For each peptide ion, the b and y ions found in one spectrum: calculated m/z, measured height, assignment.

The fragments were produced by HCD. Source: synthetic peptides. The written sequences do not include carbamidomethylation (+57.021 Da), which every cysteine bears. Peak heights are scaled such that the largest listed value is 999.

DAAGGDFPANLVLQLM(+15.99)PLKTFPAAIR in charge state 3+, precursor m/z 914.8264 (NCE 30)
175.119; I=91 "y1"
187.071; I=551 "b2"
258.108; I=263 "b3"
288.203; I=16 "y2"
315.130; I=107 "b4"
359.240; I=18 "y3"
372.151; I=100 "b5"
452.274; I=12 "y8^2"
487.178; I=203 "b6"
527.330; I=120 "y5"
557.343; I=71 "y10^2"
630.860; I=34 "y11^2"
634.247; I=147 "b7"
674.398; I=73 "y6"
687.402; I=42 "y12^2"
731.299; I=21 "b8"
751.432; I=71 "y13^2"
775.446; I=97 "y7"
807.974; I=195 "y14^2"
857.508; I=226 "y15^2"
903.541; I=59 "y8"
914.050; I=107 "y16^2"
971.071; I=112 "y17^2"
1006.590; I=102 "y18^2"
1029.464; I=23 "b11"
1055.116; I=999 "y19^2"
1113.678; I=250 "y10"
1128.651; I=155 "y20^2"
1186.164; I=67 "y21^2"
1214.675; I=72 "y22^2"
1243.185; I=125 "y23^2"
1260.713; I=78 "y11"
1278.704; I=23 "y24^2"
1373.797; I=51 "y12"
1501.856; I=44 "y13"
1614.940; I=41 "y14"

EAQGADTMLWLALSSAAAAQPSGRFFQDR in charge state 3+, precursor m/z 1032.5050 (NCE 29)
175.119; I=319 "y1"
201.087; I=80 "b2"
329.146; I=118 "b3"
386.167; I=82 "b4"
555.278; I=65 "y9^2"
804.898; I=152 "y15^2"
848.414; I=250 "y16^2"
904.956; I=356 "y17^2"
940.474; I=916 "y18^2"
997.016; I=752 "y19^2"
1090.056; I=999 "y20^2"
1146.598; I=711 "y21^2"
1212.118; I=336 "y22^2"
1262.642; I=490 "y23^2"
1320.155; I=571 "y24^2"
1355.674; I=168 "y25^2"
1384.185; I=668 "y26^2"

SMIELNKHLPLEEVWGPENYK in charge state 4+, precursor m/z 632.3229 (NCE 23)
147.113; I=41 "y1"
219.080; I=67 "b2"
310.176; I=21 "y2"
325.661; I=209 "y5^2"
332.164; I=39 "b3"
354.172; I=260 "y6^2"
424.219; I=33 "y3"
447.211; I=479 "y7^2"
461.206; I=46 "b4"
496.745; I=38 "y8^2"
512.269; I=102 "b13^3"
533.789; I=24 "b9^2"
553.262; I=35 "y4"
574.291; I=19 "b5"
582.316; I=48 "b10^2"
607.319; I=48 "b15^3"
613.653; I=38 "y15^3"
626.326; I=352 "b16^3"
638.858; I=36 "b11^2"
650.314; I=545 "y5"
703.379; I=113 "b12^2"
707.336; I=860 "y6"
767.900; I=885 "b13^2"
817.435; I=999 "b14^2"
893.415; I=384 "y7"
910.474; I=55 "b15^2"
938.985; I=58 "b16^2"
1066.571; I=37 "b9"

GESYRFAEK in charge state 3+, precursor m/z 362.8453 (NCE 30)
147.113; I=999 "y1"
187.071; I=277 "b2"
276.155; I=191 "y2"
325.685; I=136 "y5^2"
347.193; I=71 "y3"
407.216; I=272 "y6^2"
450.732; I=600 "y7^2"
494.261; I=89 "y4"
650.362; I=69 "y5"
813.425; I=42 "y6"

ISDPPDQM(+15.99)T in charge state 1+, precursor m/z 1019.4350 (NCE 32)
120.066; I=2 "y1"
201.123; I=2 "b2"
267.101; I=28 "y2"
316.150; I=26 "b3"
395.159; I=39 "y3"
413.203; I=30 "b4"
510.186; I=6 "y4"
510.256; I=21 "b5"
607.239; I=210 "y5"
625.283; I=16 "b6"
704.292; I=999 "y6"
753.341; I=118 "b7"
819.319; I=41 "y7"
900.377; I=34 "b8"
906.351; I=4 "y8"

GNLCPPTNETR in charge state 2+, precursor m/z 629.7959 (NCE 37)
172.072; I=354 "b2"
175.119; I=37 "y1"
276.167; I=92 "y2"
285.156; I=238 "b3"
359.180; I=71 "y6^2"
405.209; I=11 "y3"
407.706; I=214 "y7^2"
445.186; I=11 "b4"
487.722; I=8 "y8^2"
519.252; I=28 "y4"
620.300; I=50 "y5"
717.353; I=251 "y6"
814.405; I=999 "y7"
974.436; I=140 "y8"
1087.520; I=19 "y9"

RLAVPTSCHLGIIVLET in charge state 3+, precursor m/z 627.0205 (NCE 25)
120.066; I=123 "y1"
249.108; I=64 "y2"
362.192; I=27 "y3"
440.298; I=28 "b4"
511.764; I=51 "b9^2"
568.306; I=77 "b10^2"
596.816; I=143 "b11^2"
653.358; I=453 "b12^2"
709.900; I=778 "b13^2"
759.435; I=999 "b14^2"
815.977; I=350 "b15^2"
880.498; I=180 "b16^2"
885.461; I=9 "b8"
1022.520; I=13 "b9"

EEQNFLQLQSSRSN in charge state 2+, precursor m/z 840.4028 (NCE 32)
133.061; I=26 "y1"
220.093; I=38 "y2"
259.092; I=98 "b2"
376.194; I=114 "y3"
387.151; I=144 "b3"
463.226; I=206 "y4"
501.194; I=128 "b4"
550.258; I=686 "y5"
648.262; I=235 "b5"
678.317; I=735 "y6"
761.346; I=70 "b6"
774.376; I=147 "b13^2"
791.401; I=871 "y7"
889.405; I=29 "b7"
919.459; I=999 "y8"
1002.489; I=23 "b8"
1032.543; I=856 "y9"
1179.612; I=328 "y10"
1293.655; I=251 "y11"
1304.612; I=11 "b11"
1421.713; I=37 "y12"

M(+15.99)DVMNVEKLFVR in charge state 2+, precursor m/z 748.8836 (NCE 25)
175.119; I=412 "y1"
263.070; I=346 "b2"
274.187; I=184 "y2"
362.138; I=993 "b3"
421.256; I=517 "y3"
493.179; I=255 "b4"
502.798; I=115 "y8^2"
534.340; I=380 "y4"
538.759; I=19 "b9^2"
568.318; I=182 "y9^2"
607.221; I=179 "b5"
617.852; I=999 "y10^2"
661.828; I=16 "b11^2"
662.435; I=486 "y5"
675.366; I=62 "y11^2"
706.290; I=348 "b6"
791.477; I=834 "y6"
835.332; I=144 "b7"
890.546; I=336 "y7"
963.427; I=43 "b8"
1004.589; I=706 "y8"
1076.511; I=162 "b9"
1135.629; I=593 "y9"
1223.580; I=65 "b10"
1234.698; I=65 "y10"
1322.648; I=108 "b11"
1349.725; I=37 "y11"

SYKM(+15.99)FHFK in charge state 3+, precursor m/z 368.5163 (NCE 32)
147.113; I=999 "y1"
216.124; I=61 "y3^2"
251.103; I=82 "b2"
289.658; I=40 "y4^2"
294.181; I=845 "y2"
363.176; I=66 "y5^2"
379.198; I=44 "b3"
427.223; I=249 "y6^2"
431.240; I=501 "y3"
508.755; I=39 "y7^2"
526.233; I=48 "b4"
578.309; I=344 "y4"
725.344; I=330 "y5"

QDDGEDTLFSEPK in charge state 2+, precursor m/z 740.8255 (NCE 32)
147.113; I=117 "y1"
244.093; I=147 "b2"
244.166; I=999 "y2"
359.120; I=33 "b3"
373.208; I=52 "y3"
416.141; I=18 "b4"
460.240; I=295 "y4"
545.184; I=19 "b5"
607.309; I=403 "y5"
720.393; I=194 "y6"
761.258; I=12 "b7"
821.440; I=220 "y7"
936.467; I=376 "y8"
1065.510; I=82 "y9"
1122.531; I=151 "y10"
1237.558; I=181 "y11"
1352.585; I=83 "y12"

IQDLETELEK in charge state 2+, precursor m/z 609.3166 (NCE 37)
147.113; I=393 "y1"
242.150; I=537 "b2"
276.155; I=387 "y2"
357.177; I=475 "b3"
389.239; I=690 "y3"
470.261; I=19 "b4"
518.282; I=364 "y4"
619.330; I=787 "y5"
748.372; I=494 "y6"
829.394; I=23 "b7"
861.456; I=383 "y7"
976.483; I=999 "y8"
1104.542; I=167 "y9"

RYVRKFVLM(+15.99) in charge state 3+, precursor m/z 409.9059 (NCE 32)
166.053; I=999 "y1"
279.137; I=115 "y2"
288.174; I=90 "b4^2"
320.172; I=61 "b2"
352.222; I=218 "b5^2"
419.240; I=51 "b3"
425.756; I=492 "b6^2"
475.290; I=874 "b7^2"
531.832; I=510 "b8^2"
575.341; I=49 "b4"
703.436; I=11 "b5"
850.505; I=25 "b6"
949.573; I=24 "b7"

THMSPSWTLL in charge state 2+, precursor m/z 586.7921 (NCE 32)
132.102; I=776 "y1"
239.114; I=685 "b2"
245.186; I=933 "y2"
370.154; I=437 "b3"
457.186; I=999 "b4"
641.271; I=709 "b6"
827.350; I=546 "b7"
928.398; I=964 "b8"
1041.482; I=256 "b9"